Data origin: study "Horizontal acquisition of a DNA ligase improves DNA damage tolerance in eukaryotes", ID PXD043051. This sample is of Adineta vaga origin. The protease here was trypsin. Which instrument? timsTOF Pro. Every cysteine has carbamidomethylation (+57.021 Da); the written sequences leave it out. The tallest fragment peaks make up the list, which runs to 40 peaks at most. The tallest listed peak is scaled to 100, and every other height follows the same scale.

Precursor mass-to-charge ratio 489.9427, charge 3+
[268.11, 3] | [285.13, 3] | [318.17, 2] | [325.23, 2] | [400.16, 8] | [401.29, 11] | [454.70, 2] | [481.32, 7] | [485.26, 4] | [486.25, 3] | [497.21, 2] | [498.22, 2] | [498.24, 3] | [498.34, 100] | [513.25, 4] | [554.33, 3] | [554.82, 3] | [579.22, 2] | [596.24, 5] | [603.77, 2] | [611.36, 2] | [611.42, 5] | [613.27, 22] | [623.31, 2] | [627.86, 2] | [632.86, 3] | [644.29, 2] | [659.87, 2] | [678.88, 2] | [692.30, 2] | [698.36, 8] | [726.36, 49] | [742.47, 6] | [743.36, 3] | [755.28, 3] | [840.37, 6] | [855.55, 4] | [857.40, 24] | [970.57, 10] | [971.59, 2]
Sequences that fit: {"NVFHDIMIPLIR": 0.99}
Precursor error: -0.4 ppm
Intensity explained: 85%
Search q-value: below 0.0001
Interpreted peaks:
[268.11, 3] = ? | [285.13, 3] = internal-FH | [318.17, 2] = ? | [325.23, 2] = ? | [400.16, 8] = internal-FHD | [401.29, 11] = y3 | [454.70, 2] = ? | [481.32, 7] = y4-NH3 | [485.26, 4] = ? | [486.25, 3] = ? | [497.21, 2] = ? | [498.22, 2] = ? | [498.24, 3] = b4 | [498.34, 100] = y4 | [513.25, 4] = internal-FHDI | [554.33, 3] = y9²⁺ | [554.82, 3] = y9²⁺+i | [579.22, 2] = ? | [596.24, 5] = b5-NH3 | [603.77, 2] = ? | [611.36, 2] = ? | [611.42, 5] = y5 | [613.27, 22] = b5 | [623.31, 2] = ? | [627.86, 2] = y10²⁺ | [632.86, 3] = ? | [644.29, 2] = ? | [659.87, 2] = ? | [678.88, 2] = ? | [692.30, 2] = ? | [698.36, 8] = a6 | [726.36, 49] = b6 | [742.47, 6] = y6 | [743.36, 3] = ? | [755.28, 3] = ? | [840.37, 6] = b7-NH3 | [855.55, 4] = y7 | [857.40, 24] = b7 | [970.57, 10] = y8 | [971.59, 2] = ?